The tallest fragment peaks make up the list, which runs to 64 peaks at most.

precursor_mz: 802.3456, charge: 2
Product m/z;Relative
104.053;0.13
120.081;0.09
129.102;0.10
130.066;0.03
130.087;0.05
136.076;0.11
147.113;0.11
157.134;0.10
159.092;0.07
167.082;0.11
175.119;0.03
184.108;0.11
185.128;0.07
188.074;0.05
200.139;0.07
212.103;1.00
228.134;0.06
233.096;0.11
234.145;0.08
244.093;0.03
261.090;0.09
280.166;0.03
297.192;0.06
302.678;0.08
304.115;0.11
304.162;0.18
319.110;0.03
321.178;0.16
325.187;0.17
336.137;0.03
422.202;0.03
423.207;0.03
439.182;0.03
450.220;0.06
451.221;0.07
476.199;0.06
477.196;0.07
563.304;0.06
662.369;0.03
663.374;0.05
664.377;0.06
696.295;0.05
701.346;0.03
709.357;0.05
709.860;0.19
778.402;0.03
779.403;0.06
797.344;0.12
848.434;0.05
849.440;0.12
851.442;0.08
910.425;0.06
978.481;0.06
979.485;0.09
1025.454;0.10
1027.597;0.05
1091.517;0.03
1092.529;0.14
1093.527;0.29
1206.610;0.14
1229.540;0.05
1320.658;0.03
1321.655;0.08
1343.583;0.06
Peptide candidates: {"MENGFDLTNYDER": "90%"}
Modified residues: none
Chemical formula: C67H98N18O26S
Theoretical neutral mass: 1602.6620 Da
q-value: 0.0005
Neutral mass: 1602.677 Da
Order not fixed by the main ion series: M1-E2, G4-F5, N9-D11
Peak identities: 175.119: y1; 304.162: y2; 696.295: y5; 797.344: y6; 910.425: y7; 1025.454: y8; 1229.540: y10; 1343.583: y11; 261.090: b2; 233.096: a2; 104.053: immonium M; 120.081: immonium F; 136.076: immonium Y

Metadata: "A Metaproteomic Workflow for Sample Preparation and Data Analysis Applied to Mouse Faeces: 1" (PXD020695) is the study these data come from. The sample: organism: mouse gut metagenome; material: faeces. The digesting enzyme was trypsin. MS instrument: Q Exactive HF | fragmentation: HCD.